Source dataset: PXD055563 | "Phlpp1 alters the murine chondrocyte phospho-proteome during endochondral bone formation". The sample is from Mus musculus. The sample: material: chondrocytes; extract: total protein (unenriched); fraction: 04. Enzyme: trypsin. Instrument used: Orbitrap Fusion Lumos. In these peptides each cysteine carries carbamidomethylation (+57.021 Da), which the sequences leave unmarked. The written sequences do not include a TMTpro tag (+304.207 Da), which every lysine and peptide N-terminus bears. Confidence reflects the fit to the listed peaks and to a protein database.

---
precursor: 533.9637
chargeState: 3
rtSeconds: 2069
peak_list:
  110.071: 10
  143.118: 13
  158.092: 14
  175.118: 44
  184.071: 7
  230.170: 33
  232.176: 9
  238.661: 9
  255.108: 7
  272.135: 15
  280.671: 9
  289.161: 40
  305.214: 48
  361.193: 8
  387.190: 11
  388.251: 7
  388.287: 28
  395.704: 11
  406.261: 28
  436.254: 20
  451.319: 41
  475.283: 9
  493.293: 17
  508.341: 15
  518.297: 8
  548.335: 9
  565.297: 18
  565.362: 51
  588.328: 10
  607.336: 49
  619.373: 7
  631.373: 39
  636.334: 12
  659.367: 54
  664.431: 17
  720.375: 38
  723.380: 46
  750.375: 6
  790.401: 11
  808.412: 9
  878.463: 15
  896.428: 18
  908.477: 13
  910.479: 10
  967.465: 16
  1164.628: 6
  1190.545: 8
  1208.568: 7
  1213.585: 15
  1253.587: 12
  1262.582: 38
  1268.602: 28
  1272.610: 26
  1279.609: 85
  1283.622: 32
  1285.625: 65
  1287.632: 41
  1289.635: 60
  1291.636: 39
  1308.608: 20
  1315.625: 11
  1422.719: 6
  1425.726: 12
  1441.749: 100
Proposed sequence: MEANKENR, 90%
Elemental formula: C54[13C]14H116N16[15N]4O21S
Theoretical neutral mass: 1598.8696 Da
Mass error: -0.2 ppm
Intensity explained: 15%
Bonds covered: 6 of 7
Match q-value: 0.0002
Taxon: Mus musculus
Neutral mass: 1598.869 Da
Ion assignments: 175.118 is y1+, 289.161 is y2+, 518.297 is y6++, 1164.628 is y7+, 436.254 is b1+, 565.297 is b2+, 636.334 is b3+, 750.375 is b4+, 158.092 is y1-NH3+, 272.135 is y2-NH3+, 305.214 is tag ion